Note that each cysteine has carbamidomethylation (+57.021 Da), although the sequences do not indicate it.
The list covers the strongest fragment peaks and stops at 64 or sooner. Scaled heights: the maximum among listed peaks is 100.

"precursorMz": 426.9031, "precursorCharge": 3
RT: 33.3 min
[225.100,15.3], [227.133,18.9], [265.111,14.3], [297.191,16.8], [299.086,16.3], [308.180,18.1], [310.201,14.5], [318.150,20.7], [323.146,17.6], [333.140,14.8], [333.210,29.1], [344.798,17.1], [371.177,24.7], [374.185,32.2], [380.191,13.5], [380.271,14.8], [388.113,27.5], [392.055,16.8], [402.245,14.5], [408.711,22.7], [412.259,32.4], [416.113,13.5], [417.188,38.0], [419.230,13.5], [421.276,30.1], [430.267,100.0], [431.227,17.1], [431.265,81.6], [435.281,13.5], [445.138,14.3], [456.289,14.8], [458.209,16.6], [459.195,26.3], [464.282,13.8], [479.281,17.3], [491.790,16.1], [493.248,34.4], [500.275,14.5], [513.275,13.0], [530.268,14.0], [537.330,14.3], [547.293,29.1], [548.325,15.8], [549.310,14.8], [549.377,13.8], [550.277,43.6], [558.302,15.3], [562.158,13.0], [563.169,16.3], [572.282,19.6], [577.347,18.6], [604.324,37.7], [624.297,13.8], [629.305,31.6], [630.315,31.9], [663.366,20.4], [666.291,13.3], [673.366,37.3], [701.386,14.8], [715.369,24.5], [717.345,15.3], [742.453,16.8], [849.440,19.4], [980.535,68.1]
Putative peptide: NALHGLGWPSVK
Match confidence: 0.99
Mods: none | Molecular formula: C59H91N17O15 | Share of listed intensity explained: 23% | Cleavages seen: 6 of 11 | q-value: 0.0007 | Taxon: Caulobacter vibrioides | Precursor neutral mass: 1277.687 Da | Specificity: one end was not made by the enzyme
Peak identities: y3 = 333.21 | y4-H2O = 412.26 | y4 = 430.27 | b5 = 493.25 | b7 = 663.37 | y6 = 673.37 | b8 = 849.44 | y9 = 980.54

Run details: Species of origin: Caulobacter vibrioides NA1000. Recorded for this sample: strain: NA1000; medium: PYE. Digestion protease: trypsin. Data acquired on timsTOF Pro.